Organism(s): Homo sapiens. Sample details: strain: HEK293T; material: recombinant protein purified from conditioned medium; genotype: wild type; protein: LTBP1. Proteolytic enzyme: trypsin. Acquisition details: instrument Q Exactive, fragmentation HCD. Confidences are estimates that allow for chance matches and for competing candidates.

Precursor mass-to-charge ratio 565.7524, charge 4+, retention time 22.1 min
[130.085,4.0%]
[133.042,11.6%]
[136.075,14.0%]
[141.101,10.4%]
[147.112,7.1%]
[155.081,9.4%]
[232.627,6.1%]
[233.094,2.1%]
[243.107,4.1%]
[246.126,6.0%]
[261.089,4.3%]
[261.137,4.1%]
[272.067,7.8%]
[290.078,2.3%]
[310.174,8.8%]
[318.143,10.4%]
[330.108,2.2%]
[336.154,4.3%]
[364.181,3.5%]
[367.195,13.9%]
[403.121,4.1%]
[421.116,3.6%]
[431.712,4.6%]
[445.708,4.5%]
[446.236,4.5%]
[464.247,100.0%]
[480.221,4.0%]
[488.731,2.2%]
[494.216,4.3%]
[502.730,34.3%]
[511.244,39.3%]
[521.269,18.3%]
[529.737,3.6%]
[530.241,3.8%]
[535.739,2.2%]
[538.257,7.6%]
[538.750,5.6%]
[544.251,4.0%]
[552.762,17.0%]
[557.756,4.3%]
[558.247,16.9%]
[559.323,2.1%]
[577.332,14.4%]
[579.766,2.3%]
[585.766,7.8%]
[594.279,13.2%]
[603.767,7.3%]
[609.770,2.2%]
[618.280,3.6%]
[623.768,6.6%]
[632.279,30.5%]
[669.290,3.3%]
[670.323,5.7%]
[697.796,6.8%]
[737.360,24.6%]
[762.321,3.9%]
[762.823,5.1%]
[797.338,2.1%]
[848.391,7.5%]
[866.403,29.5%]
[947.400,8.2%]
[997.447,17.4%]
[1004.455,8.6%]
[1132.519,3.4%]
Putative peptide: [Carbamidomethyl]-KPSYHGYNQMMEC[Carbamidomethyl]LPGYK
Conf.: 45%
Other possibilities: KPSYH[Carbamidomethyl]GYNQMMEC[Carbamidomethyl]LPGYK (20%); K[Carbamidomethyl]PSYHGYNQMMEC[Carbamidomethyl]LPGYK (10%)
Observed mass: 2258.980 Da
Assignments, taking the likeliest candidate: y4 464.247, b8^2+ 502.730, b10^2+ 632.279, y7 866.403, y6 737.360, y8 997.447, b9-NH3^2+ 558.247, y5 577.332, imm. Y 136.075, y3 367.195, imm. C(cam) 133.042, int PGY 318.143, int PG 155.081, y2 310.174, b8 1004.455, b15^2+ 947.400, int EC[Carbamidomethyl]-H2O 272.067, y7-H2O 848.391, y1 147.112, b11^2+ 697.796, b10-NH3^2+ 623.768, y4^2+ 232.627, b5 670.323, b12^2+ M+1 762.823, b7^2+ 445.708, y4-H2O 446.236, int ME 261.089, b8-NH3^2+ 494.216, b9-H2O^2+ 557.756, int NQ 243.107, y1-NH3 130.085, b12^2+ 762.321, int MEC[Carbamidomethyl] 421.116, b6^2+ 364.181, b9 1132.519, int EC[Carbamidomethyl] 290.078, int ME-CO 233.094